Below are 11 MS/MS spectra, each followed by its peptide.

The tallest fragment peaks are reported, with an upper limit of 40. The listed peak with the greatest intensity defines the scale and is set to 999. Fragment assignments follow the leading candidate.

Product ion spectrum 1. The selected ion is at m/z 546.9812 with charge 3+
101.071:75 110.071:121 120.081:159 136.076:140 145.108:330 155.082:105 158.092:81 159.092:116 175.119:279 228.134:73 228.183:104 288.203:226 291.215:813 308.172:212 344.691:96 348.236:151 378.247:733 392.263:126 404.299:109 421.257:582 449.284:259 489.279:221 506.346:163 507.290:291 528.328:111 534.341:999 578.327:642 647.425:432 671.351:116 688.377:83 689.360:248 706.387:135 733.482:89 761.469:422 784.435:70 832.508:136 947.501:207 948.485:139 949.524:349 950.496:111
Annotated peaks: 291.215 y1, 378.247 y2, 507.290 y3, 578.327 y4, 706.387 y5, 308.172 b1, 421.257 b2, 534.341 b3, 647.425 b4, 761.469 b5, 832.508 b6, 489.279 y3-H2O, 688.377 y5-H2O, 689.360 y5-NH3, 344.691 y5-H2O++, 506.346 a3, 228.134 int(LN), 101.071 Imm-Q, 136.076 Imm-Y, 145.108 cleaved tag
Assignment: (+144.10)-YLILNATQAESK(+144.10)
Certainty: near certain
Cleavages seen: 11 of 11
Residues whose order the peaks leave open: none

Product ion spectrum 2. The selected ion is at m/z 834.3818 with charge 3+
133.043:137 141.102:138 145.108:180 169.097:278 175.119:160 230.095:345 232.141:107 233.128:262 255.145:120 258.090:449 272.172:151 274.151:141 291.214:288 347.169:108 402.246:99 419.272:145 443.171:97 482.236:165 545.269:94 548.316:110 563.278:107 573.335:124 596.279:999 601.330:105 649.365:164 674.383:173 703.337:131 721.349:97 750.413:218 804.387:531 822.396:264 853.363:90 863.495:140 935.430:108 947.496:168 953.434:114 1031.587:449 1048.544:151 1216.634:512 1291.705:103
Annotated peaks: 175.119 y1, 272.172 y2, 573.335 y5, 674.383 y6, 947.496 y8, 1048.544 y9, 1216.634 y11, 953.434 y17++, 232.141 b1, 482.236 b3, 596.279 b4, 853.363 b6, 255.145 y2-NH3, 443.171 int(NPC(+57.02)A), 133.043 Imm-C(cam), 145.108 cleaved tag
Assignment: (+144.10)-SSYNPC(+57.02)ANSC(+57.02)PATC(+57.02)LTLSTPR
Certainty: near certain
Cleavages seen: 11 of 20
Residues whose order the peaks leave open: S2-Y3, P5-C6, A7-C10, P11-A12, C14-L15, L17-T19

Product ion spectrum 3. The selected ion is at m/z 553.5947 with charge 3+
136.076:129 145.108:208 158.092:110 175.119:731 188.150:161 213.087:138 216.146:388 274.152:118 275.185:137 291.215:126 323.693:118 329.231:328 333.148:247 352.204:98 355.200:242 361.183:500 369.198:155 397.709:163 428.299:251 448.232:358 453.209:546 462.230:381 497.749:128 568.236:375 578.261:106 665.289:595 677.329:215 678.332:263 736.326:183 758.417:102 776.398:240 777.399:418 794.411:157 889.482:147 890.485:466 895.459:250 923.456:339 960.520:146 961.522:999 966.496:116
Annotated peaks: 175.119 y1, 453.209 y3, 568.236 y4, 665.289 y5, 333.148 y5++, 736.326 y6, 369.198 b4++, 794.411 b5, 397.709 b5++, 923.456 b6, 462.230 b6++, 497.749 b7++, 158.092 y1-NH3, 776.398 b5-H2O, 895.459 a6, 213.087 int(PD), 136.076 Imm-Y, 145.108 cleaved tag
Assignment: (+144.10)-RYIC(+57.02)GEAPDYDR
Certainty: near certain
Cleavages seen: 7 of 11
Residues whose order the peaks leave open: R1-C4, Y10-D11

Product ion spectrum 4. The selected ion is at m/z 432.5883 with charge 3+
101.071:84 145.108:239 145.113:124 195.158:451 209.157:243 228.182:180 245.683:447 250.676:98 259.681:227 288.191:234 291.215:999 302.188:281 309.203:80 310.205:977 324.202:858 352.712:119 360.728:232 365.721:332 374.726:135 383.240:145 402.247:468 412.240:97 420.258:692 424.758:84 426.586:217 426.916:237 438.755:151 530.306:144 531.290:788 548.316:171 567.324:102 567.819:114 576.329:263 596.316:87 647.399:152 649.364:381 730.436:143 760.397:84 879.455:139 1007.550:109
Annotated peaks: 291.215 y1, 420.258 y2, 548.316 y3, 649.364 y4, 879.455 y6, 209.157 b1++, 259.681 b2++, 647.399 b3, 324.202 b3++, 374.726 b4++, 438.755 b5++, 402.247 y2-H2O, 530.306 y3-H2O, 531.290 y3-NH3, 760.397 y5-H2O, 250.676 b2-H2O++, 730.436 b4-H2O, 365.721 b4-H2O++, 426.586 prec-H2O+++, 426.916 prec-NH3+++, 101.071 Imm-Q, 145.108 cleaved tag
Assignment: (+144.10)-K(+144.10)TETQEK(+144.10)
Certainty: near certain
Cleavages seen: 6 of 6
Residues whose order the peaks leave open: none

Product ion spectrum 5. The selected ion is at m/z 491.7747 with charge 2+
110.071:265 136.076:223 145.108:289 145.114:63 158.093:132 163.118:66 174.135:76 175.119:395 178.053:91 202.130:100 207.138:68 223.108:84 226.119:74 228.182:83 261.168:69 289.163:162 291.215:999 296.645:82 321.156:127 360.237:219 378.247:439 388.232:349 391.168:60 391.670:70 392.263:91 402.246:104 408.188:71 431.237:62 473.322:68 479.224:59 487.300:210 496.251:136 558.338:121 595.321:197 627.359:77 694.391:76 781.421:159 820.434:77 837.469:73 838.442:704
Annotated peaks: 175.119 y1, 496.251 y4, 595.321 y5, 694.391 y6, 781.421 y7, 202.130 b1, 289.163 b2, 388.232 b3, 487.300 b4, 558.338 b5, 158.093 y1-NH3, 321.156 y2-NH3, 408.188 y3-NH3, 479.224 y4-NH3, 627.359 b6-H2O, 174.135 a1, 261.168 a2, 360.237 a3, 136.076 Imm-Y, 145.108 cleaved tag
Assignment: (+144.10)-GSVVASYR
Certainty: near certain
Cleavages seen: 6 of 7
Residues whose order the peaks leave open: S6-Y7

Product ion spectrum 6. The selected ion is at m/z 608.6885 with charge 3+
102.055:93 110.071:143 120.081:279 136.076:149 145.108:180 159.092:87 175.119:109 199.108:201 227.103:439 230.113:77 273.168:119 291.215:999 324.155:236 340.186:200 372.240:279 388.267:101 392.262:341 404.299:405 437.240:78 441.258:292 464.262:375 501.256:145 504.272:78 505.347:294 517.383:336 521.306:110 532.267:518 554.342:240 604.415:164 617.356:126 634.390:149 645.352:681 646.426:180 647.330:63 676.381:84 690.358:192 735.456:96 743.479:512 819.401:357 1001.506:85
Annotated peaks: 291.215 y1, 404.299 y2, 517.383 y3, 646.426 y4, 743.479 y5, 273.168 b1, 372.240 b2, 532.267 b3, 645.352 b4, 504.272 a3, 617.356 a4, 199.108 int(PE-CO), 227.103 int(PE), 324.155 int(PPE), 340.186 int(PEL), 437.240 int(IPPE), 102.055 Imm-E, 145.108 cleaved tag
Assignment: (+144.10)-QVC(+57.02)IPPELPELLK(+144.10)
Certainty: near certain
Cleavages seen: 9 of 12
Residues whose order the peaks leave open: P5-L8

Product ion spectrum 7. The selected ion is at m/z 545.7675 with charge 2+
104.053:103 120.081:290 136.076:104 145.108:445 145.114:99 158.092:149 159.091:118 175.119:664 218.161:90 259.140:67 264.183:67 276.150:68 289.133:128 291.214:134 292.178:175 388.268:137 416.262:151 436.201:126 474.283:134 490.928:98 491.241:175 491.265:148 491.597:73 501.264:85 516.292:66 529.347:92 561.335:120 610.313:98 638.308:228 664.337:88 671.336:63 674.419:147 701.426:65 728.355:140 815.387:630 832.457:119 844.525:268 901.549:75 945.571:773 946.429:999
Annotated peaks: 175.119 y1, 671.336 y5, 728.355 y6, 815.387 y7, 276.150 b1, 491.241 b4, 638.308 b5, 158.092 y1-NH3, 289.133 y2-NH3, 436.201 y3-NH3, 610.313 a5, 104.053 Imm-M, 120.081 Imm-F, 145.108 cleaved tag
Assignment: (+144.10)-MSGAFFMR
Certainty: near certain
Cleavages seen: 6 of 7
Residues whose order the peaks leave open: F6-M7

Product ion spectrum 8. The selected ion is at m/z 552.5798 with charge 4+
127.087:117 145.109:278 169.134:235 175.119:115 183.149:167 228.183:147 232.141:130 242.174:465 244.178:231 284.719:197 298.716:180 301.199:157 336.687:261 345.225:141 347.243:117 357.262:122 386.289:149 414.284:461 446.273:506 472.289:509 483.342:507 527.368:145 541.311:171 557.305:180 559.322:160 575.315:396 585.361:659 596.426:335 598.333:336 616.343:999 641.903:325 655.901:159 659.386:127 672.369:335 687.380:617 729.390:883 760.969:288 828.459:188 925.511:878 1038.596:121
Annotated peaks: 175.119 y1, 232.141 y2, 345.225 y3, 446.273 y4, 575.315 y5, 672.369 y6, 336.687 y6++, 729.390 y7, 828.459 y8, 925.511 y9, 1038.596 y10, 655.901 y11++, 760.969 y13++, 244.178 b1, 357.262 b2, 472.289 b3, 559.322 b4, 616.343 b5, 687.380 b6, 585.361 b9++, 641.903 b10++, 557.305 y5-H2O, 541.311 b4-H2O, 598.333 b5-H2O, 659.386 a6, 386.289 int(IK(+144.10)), 483.342 int(PIK(+144.10)), 596.426 int(PIK(+144.10)I), 145.109 cleaved tag
Assignment: (+144.10)-VLDSGAPIK(+144.10)IPVGPETLGR
Certainty: near certain
Cleavages seen: 17 of 18
Residues whose order the peaks leave open: P7-I8

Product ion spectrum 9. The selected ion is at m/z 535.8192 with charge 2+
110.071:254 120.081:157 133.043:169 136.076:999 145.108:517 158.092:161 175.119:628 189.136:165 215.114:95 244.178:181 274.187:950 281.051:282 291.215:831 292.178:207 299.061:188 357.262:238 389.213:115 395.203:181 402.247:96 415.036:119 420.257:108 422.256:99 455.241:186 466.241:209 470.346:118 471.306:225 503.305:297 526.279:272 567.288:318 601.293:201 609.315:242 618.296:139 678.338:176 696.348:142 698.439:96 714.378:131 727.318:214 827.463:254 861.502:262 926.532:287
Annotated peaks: 175.119 y1, 274.187 y2, 389.213 y3, 601.293 y5, 714.378 y6, 827.463 y7, 244.178 b1, 357.262 b2, 470.346 b3, 158.092 y1-NH3, 145.108 cleaved tag
Assignment: (+144.10)-VILPDDVR
Certainty: near certain
Cleavages seen: 6 of 7
Residues whose order the peaks leave open: P4-D5

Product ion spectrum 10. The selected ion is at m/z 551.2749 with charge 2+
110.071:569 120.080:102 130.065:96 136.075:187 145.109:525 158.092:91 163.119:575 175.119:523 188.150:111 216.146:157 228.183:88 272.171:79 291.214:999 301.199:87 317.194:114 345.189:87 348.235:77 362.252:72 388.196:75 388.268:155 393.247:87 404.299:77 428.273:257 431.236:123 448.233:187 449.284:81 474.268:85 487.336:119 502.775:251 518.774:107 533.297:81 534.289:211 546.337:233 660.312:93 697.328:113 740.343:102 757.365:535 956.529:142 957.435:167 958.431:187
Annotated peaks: 175.119 y1, 448.233 y3, 660.312 y5, 757.365 y6, 216.146 b1, 345.189 b2, 158.092 y1-NH3, 740.343 y6-NH3, 188.150 a1, 317.194 a2, 145.109 cleaved tag
Assignment: (+144.10)-AEPPDC(+57.02)LR
Certainty: near certain
Cleavages seen: 5 of 7
Residues whose order the peaks leave open: P4-D5, C6-L7

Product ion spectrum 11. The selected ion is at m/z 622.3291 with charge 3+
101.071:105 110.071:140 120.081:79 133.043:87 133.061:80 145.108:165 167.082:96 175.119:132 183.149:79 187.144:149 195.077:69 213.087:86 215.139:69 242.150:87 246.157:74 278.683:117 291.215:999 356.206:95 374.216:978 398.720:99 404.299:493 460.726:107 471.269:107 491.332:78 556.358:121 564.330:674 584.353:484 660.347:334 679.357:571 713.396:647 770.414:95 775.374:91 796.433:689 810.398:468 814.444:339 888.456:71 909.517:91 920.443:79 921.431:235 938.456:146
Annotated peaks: 291.215 y1, 404.299 y2, 564.330 y3, 679.357 y4, 810.398 y5, 938.456 y6, 246.157 b1, 374.216 b2, 471.269 b3, 584.353 b4, 713.396 b5, 814.444 b6, 920.443 y6-H2O, 921.431 y6-NH3, 460.726 y6-H2O++, 356.206 b2-H2O, 796.433 b6-H2O, 909.517 b7-H2O, 556.358 a4, 187.144 int(TL-CO), 215.139 int(TL), 242.150 int(LQ), 101.071 Imm-Q, 133.043 Imm-C(cam), 145.108 cleaved tag
Assignment: (+144.10)-TQPLETLQMDC(+57.02)LK(+144.10)
Certainty: near certain
Cleavages seen: 12 of 12
Residues whose order the peaks leave open: none

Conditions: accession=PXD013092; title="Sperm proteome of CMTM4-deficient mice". This sample is of Mus musculus origin. Recorded for this sample: material: sperm; itraq mix: Cmtm4 knockout and wild type. Enzyme used for proteolysis: trypsin. Which instrument? Q Exactive.